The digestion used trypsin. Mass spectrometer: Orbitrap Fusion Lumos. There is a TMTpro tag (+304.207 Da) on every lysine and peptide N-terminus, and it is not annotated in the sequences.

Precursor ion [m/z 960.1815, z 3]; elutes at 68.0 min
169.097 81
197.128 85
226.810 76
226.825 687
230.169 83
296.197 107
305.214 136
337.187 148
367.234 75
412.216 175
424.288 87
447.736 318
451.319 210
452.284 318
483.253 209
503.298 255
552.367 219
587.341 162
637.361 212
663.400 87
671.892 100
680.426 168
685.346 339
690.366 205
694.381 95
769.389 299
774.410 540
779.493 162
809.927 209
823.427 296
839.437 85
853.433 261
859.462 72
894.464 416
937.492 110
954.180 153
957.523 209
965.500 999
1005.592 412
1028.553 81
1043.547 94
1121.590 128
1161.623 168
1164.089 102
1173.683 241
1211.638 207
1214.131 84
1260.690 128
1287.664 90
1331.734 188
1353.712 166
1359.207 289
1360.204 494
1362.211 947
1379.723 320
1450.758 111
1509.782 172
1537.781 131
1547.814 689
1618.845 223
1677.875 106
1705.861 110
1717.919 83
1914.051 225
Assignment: no peptide assigned